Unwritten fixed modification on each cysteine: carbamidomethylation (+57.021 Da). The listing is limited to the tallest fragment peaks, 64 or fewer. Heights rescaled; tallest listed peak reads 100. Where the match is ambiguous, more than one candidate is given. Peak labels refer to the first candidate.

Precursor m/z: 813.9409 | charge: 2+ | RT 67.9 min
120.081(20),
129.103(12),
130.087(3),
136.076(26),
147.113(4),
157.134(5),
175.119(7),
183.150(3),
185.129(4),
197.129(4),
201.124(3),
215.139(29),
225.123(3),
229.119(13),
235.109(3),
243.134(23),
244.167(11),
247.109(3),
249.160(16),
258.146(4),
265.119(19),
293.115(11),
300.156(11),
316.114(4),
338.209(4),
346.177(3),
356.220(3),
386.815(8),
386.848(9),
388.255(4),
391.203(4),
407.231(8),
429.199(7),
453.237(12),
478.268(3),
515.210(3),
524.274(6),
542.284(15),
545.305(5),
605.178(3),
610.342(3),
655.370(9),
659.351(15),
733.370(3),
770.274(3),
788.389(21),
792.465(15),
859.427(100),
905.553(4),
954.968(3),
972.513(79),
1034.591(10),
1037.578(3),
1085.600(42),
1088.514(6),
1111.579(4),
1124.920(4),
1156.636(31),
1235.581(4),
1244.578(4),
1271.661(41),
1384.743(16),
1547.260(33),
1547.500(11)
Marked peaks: y1 (175.119) | y5 (545.305) | y6 (659.351) | y7 (788.389) | y8 (859.427) | y9 (972.513) | y10 (1085.600) | y11 (1156.636) | y12 (1271.661) | y13 (1384.743) | b2 (243.134) | b3 (356.220) | b5 (542.284) | b6 (655.370) | b2-H2O (225.123) | b3-H2O (338.209) | b4-H2O (453.237) | b5-H2O (524.274) | a2 (215.139) | int(AL-CO) (157.134) | int(AL) (185.129) | int(LD-CO) (201.124) | int(LD) (229.119) | int(LDA) (300.156)
Candidates, best first:
- EILDALIAENGELAR (prob. 0.99)
Elemental formula: C70H119N19O25
Intensity explained: 62%
Backbone bonds with an ion: 10 of 14
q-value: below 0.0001
Residues whose order the peaks leave open: E1-I2, G11-A14

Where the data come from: Sample details: organism: Treponema phagedenis; material: cell pellet. Digestion enzyme: trypsin. Source instrument: Q Exactive.